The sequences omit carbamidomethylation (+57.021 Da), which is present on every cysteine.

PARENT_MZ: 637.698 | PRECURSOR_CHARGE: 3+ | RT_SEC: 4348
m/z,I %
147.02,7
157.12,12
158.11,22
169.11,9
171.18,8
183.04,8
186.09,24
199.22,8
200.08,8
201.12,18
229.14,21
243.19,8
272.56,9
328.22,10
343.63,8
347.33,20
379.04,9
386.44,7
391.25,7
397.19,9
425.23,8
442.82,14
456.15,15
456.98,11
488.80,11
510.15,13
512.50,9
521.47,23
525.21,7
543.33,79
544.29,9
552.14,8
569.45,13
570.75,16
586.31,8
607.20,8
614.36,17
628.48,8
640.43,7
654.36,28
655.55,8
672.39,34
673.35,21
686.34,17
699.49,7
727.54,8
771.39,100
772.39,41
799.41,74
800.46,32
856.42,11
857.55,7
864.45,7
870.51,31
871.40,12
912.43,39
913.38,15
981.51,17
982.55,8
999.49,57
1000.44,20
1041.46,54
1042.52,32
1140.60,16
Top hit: NASAKVDLIEVVEPVTVK (0.99)
Modified residues: none; Elemental formula: C85H147N21O28; Monoisotopic mass: 1910.0724 Da; Matched intensity: 73%; Bond coverage: 10 of 17; Protein match: Copper amine oxidase domain protein (HMPREF0389_01546, D6GTV7); Protein positions: 373-390; Organism: Filifactor alocis; Neutral mass: 1910.072 Da; Residues whose order the peaks leave open: N1-A2, S3-D7, P14-V15, T16-V17
Fragment ions: 147.02 -> y1, 158.11 -> a2, 169.11 -> b2-NH3, 186.09 -> b2, 229.14 -> y2-NH3, 343.63 -> b7++, 347.33 -> y3, 386.44 -> y7++, 512.50 -> b10-H2O++, 521.47 -> b10++, 543.33 -> y5, 544.29 -> y5 isotope, 570.75 -> b11++, 654.36 -> y6-H2O, 655.55 -> y6-H2O isotope, 672.39 -> y6, 686.34 -> b7, 771.39 -> y7, 772.39 -> y7 isotope, 799.41 -> b8, 800.46 -> b8 isotope, 870.51 -> y8, 871.40 -> y8 isotope, 912.43 -> b9, 913.38 -> b9 isotope, 981.51 -> y9-H2O, 999.49 -> y9, 1000.44 -> y9 isotope, 1041.46 -> b10, 1042.52 -> b10 isotope, 1140.60 -> b11

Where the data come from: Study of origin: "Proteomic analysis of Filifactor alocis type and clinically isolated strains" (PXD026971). Organism of origin: Filifactor alocis. Protein cleavage by trypsin. The peptide ions were fragmented by HCD; the mass spectrometer was Orbitrap Fusion. Fragment masses are of low resolution, good to about 0.5 m/z.